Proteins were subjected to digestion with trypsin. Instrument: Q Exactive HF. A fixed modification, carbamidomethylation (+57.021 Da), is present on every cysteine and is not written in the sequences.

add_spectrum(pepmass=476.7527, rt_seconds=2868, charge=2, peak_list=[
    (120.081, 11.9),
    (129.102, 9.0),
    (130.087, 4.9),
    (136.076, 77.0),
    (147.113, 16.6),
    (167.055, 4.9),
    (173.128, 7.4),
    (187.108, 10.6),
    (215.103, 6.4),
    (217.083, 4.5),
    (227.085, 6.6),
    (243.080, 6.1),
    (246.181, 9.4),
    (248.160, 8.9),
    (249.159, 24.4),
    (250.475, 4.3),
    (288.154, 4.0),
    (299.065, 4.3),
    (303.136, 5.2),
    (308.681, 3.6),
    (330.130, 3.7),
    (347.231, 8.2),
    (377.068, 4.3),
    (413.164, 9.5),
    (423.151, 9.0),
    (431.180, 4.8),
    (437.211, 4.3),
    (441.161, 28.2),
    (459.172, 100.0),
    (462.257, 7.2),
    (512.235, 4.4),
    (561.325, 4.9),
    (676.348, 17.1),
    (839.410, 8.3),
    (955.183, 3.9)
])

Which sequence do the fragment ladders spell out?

Precursor: m/z 476.7527; charge: 2+; neutral mass: 951.491 Da.

y ladder as read from the C-terminus, with water plus a proton (19.018) as the base:
y1 147.113: +128.095 = K
y2 246.181: +99.068 = V
y3 347.231: +101.050 = T
y4 462.257: +115.026 = D
y5 561.325: +99.068 = V
y6 676.348: +115.023 = D
y7 839.410: +163.062 = Y
Difference between MH+ and the last y ion: 113.09 = L/I

Match = LYDVDTVK, mass (calc.) = 951.491 Da. The steps do not tell L from I, so the letters chosen there are not shown by the ladders.

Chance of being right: 0.99
Fragment ions: y(1)+ at 147.113, y(2)+ at 246.181, y(3)+ at 347.231, y(4)+ at 462.257, y(5)+ at 561.325, y(6)+ at 676.348, y(7)+ at 839.410, y(1)-H2O+ at 129.102, y(1)-NH3+ at 130.087, a(2)+ at 249.159, DVD internal at 330.130, DVDT internal at 431.180, imm(Y) at 136.076